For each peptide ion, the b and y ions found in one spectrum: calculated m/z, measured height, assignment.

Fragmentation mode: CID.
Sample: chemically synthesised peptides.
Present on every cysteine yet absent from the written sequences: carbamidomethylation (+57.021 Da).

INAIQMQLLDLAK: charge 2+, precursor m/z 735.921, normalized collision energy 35
218.150 2 y2
228.134 11 b2
299.171 36 b3
331.234 8 y3
412.255 14 b4
446.261 50 y4
466.268 2 y8++
530.297 3 y9++
540.314 13 b5
559.345 21 y5
586.839 6 y10++
622.358 4 y11++
671.354 20 b6
672.429 33 y6
679.379 9 y12++
799.413 10 b7
800.488 31 y7
912.497 14 b8
931.528 63 y8
1025.581 31 b9
1059.587 100 y9
1140.608 11 b10
1172.671 27 y10
1243.708 28 y11
1253.692 7 b11
1324.729 27 b12
1357.751 1 y12

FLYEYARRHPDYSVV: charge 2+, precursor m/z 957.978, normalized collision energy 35
304.187 1 y3
424.223 1 b3
467.250 1 y4
472.237 1 b7++
550.288 2 b8++
553.266 1 b4
564.799 1 y9++
582.277 1 y5
600.318 3 y10++
618.817 4 b9++
667.344 2 b10++
679.330 3 y6
681.849 9 y11++
716.329 8 b5
724.857 100 b11++
746.371 1 y12++
787.366 1 b6
806.389 3 b12++
816.389 4 y7
827.902 3 y13++
849.905 3 b13++
884.444 2 y14++
899.439 6 b14++
943.467 4 b7
972.490 2 y8
1099.568 4 b8
1128.591 1 y9
1236.627 2 b9
1698.802 1 b13

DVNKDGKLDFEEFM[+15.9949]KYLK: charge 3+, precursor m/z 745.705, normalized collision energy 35
212.134 1 y3++
215.103 3 b2
229.124 2 b4++
260.197 7 y2
276.181 2 y4++
315.148 1 b6++
329.146 6 b3
349.699 1 y5++
379.196 2 b7++
423.233 15 y6++
423.260 15 y3
457.241 13 b4
487.754 7 y7++
493.251 11 b9++
551.355 10 y4
552.276 10 y8++
572.267 19 b5
625.810 57 y9++
629.289 10 b6
631.307 16 b11++
683.323 23 y10++
695.828 19 b12++
698.391 22 y5
739.865 3 y11++
757.384 6 b7
769.362 7 b13++
803.913 8 y12++
832.424 51 y13++
842.880 13 b14++
845.459 28 y6
870.468 16 b8
889.937 100 y14++
906.927 19 b15++
953.985 43 y15++
974.502 30 y7
985.495 29 b9
988.459 22 b16++
1011.006 63 y16++
1045.001 86 b17++
1060.540 3 y17++
1103.544 12 y8
1132.563 5 b10
1250.613 14 y9
1261.606 5 b11
1365.640 3 y10
1390.649 2 b12
1478.724 2 y11
1537.717 1 b13
1663.840 1 y13
1778.867 1 y14